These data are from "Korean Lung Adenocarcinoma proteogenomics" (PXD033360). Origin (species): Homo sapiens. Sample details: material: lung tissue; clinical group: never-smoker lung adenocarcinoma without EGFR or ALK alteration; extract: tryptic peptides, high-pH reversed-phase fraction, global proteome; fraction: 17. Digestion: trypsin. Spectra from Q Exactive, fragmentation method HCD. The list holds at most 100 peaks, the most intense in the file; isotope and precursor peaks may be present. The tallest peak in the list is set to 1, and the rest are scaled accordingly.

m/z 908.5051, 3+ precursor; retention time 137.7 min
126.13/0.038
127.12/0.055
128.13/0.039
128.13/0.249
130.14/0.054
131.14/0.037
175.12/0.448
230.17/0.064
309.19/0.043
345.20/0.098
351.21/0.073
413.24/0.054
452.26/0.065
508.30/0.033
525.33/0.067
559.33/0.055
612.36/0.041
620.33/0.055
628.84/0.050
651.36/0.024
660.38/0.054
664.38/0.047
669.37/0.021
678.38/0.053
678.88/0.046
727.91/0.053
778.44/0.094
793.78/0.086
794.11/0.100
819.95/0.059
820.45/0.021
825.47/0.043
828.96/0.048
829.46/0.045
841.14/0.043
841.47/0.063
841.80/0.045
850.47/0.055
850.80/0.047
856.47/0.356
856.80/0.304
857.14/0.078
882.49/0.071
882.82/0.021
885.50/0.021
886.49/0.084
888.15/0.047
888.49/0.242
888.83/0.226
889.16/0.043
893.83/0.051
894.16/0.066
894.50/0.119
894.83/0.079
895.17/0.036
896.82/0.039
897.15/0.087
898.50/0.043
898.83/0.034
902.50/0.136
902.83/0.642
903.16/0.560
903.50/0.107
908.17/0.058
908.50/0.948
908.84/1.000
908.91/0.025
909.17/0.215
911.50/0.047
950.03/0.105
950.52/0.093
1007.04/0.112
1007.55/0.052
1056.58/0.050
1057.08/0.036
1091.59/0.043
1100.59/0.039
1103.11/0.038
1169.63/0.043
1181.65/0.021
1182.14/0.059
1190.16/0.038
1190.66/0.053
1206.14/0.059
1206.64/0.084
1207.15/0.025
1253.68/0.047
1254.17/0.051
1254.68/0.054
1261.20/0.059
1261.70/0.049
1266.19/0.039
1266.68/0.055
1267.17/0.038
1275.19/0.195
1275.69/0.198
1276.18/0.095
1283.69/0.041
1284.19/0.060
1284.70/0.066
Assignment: (tmt)-DTLTSRPAQGVVTTLENVSPPRR (very high, 99%)
Formula: C113[13C]4H200N35[15N]O38; Theoretical neutral mass: 2722.4929 Da; Precursor mass error: +0.2 ppm; Explained intensity: 68%; Bonds covered: 15 of 22; From protein: Fibronectin (FN1, P02751); Protein positions: 1888-1910; Stretches of unproven order: T2-L3, S5-R6, P7-G10, P20-R22
What each peak is: 126.13 is tag reporter | 127.12 is tag reporter | 128.13 is tag reporter | 128.13 is tag reporter | 130.14 is tag reporter | 131.14 is tag reporter | 175.12 is y1 | 230.17 is tag ion | 345.20 is b1 | 351.21 is int(PPR) | 413.24 is y7(2+) | 452.26 is b6(2+) | 508.30 is y4-NH3 | 525.33 is y4 | 559.33 is b3 | 612.36 is y5 | 620.33 is b10-NH3(2+) | 628.84 is b10(2+) | 660.38 is b4 | 669.37 is b11-H2O(2+) | 678.38 is b11(2+) | 678.88 is b11(2+) 13C | 727.91 is b12(2+) | 778.44 is b13(2+) | 793.78 is y22(3+) | 794.11 is y22(3+) 13C | 819.95 is b14-H2O(2+) | 820.45 is b14-H2O(2+) 13C | 825.47 is y7 | 828.96 is b14(2+) | 829.46 is b14(2+) 13C | 885.50 is b15(2+) | 886.49 is b6-NH3 | 902.50 is parent-H2O(3+) | 902.83 is parent-NH3(3+) | 903.16 is parent-NH3(3+) 13C | 903.50 is parent-NH3(3+) 13C2 | 908.50 is parent(3+) | 908.84 is parent(3+) 13C | 909.17 is parent(3+) 13C2 | 950.03 is b16(2+) | 950.52 is b16(2+) 13C | 1007.04 is b17(2+) | 1007.55 is b17(2+) 13C | 1056.58 is b18(2+) | 1057.08 is b18(2+) 13C | 1091.59 is b19-NH3(2+) | 1181.65 is b9-H2O | 1190.16 is y22(2+) | 1190.66 is y22(2+) 13C | 1266.19 is b22-H2O(2+) | 1266.68 is b22-H2O(2+) 13C | 1267.17 is b22-H2O(2+) 13C2 | 1275.19 is b22(2+) | 1275.69 is b22(2+) 13C